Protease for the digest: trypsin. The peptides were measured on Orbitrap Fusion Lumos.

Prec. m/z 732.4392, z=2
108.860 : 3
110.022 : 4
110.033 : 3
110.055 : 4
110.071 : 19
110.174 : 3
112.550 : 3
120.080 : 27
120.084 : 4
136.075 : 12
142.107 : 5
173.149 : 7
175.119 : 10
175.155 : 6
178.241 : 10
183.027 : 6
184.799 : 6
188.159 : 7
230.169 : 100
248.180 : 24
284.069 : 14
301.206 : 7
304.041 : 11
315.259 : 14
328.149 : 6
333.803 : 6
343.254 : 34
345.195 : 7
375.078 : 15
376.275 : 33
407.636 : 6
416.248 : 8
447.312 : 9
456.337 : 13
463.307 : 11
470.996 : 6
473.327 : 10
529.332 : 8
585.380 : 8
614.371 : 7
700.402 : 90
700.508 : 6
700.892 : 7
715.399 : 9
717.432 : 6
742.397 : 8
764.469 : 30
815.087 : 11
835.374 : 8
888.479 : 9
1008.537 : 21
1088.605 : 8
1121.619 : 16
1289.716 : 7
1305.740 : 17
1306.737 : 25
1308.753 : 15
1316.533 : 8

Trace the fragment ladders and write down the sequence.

Precursor m/z 732.4392, charge 2+, neutral mass 1462.864 Da.

y series, read from the C-terminus, beginning at water plus a proton (19.018):
y1 376.275: +357.257 = K(+229.16)
y2 463.307: +87.032 = S
y ion 764.469: +301.162 = unidentified residues
y ion 1008.537: +244.068 = maybe D + E; order not shown
y ion 1121.619: +113.082 = L/I
What is left from the last y ion to MH+: 342.25 = L/I with the terminal +229.16

b ladder from the N-terminus, baseline proton = 1.007:
b1 343.254: +342.247 = L/I with the terminal +229.16
b2 456.337: +113.083 = L/I
b3 585.380: +129.043 = E
b4 700.402: +115.022 = D
b6 888.479: +188.077 = maybe G + M, or S + T; order not shown
b8 1088.605: +200.126 = maybe L/I + S, or T + V; order not shown
Whole peptide (MH+, less water) minus the last b ion: 357.26 = K(+229.16)

Between the cleavages of b 888.479 and y 463.307, by the precursor mass: 113.09 = L/I

That gives [TMT6plex]-LLED<188.077>LSK[TMT6plex]; these steps do not settle the rest. Any L could be I.

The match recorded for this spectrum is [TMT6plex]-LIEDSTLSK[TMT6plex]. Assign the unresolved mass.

188.077 Da is ST, whose residues add up to 188.080.
Whole peptide: calculated 1462.865 Da, measured 1462.864.

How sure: almost certain
Identified fragments:
| m/z | ion |
|---|---|
| 230.169 | cleaved tag |
| 315.259 | a_1 |
| 343.254 | b_1 |
| 376.275 | y_1 |
| 456.337 | b_2 |
| 463.307 | y_2 |
| 585.380 | b_3 |
| 700.402 | b_4 |
| 764.469 | y_5 |
| 888.479 | b_6 |
| 1008.537 | y_7 |
| 1088.605 | b_8 |
| 1121.619 | y_8 |